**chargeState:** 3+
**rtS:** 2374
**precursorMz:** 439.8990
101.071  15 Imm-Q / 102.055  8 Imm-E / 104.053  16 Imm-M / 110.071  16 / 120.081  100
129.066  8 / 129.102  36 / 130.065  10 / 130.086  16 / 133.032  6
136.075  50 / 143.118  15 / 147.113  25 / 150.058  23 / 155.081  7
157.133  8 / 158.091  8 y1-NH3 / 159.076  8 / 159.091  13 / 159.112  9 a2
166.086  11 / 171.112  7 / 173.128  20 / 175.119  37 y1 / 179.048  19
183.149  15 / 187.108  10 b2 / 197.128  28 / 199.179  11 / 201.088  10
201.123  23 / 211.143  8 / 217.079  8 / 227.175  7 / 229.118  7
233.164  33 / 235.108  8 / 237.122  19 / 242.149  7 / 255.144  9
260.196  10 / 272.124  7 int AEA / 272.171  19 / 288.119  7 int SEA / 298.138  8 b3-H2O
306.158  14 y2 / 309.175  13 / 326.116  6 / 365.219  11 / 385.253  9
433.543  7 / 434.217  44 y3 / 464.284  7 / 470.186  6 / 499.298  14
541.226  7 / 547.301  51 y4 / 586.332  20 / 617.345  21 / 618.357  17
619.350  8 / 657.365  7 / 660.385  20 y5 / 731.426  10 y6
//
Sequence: VSEAEAALLQMR (prob. 99%)
Precursor error: -0.5 ppm
Cleavages seen: 7 of 11
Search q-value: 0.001
Precursor neutral mass: 1316.675 Da

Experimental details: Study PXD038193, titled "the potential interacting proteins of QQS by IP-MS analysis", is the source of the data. The sample was prepared from Arabidopsis thaliana. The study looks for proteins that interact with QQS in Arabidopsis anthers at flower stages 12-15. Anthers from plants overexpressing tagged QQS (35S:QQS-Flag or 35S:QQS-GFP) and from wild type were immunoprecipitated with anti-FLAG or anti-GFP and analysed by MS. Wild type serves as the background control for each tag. Conditions of this sample: material: anthers; time: flower stage 12-15; genotype: QQS overexpression (35S:QQS-Flag); extract: anti-FLAG immunoprecipitation. The peptides come from proteins digested with trypsin. Acquisition details: instrument LTQ, fragmentation HCD.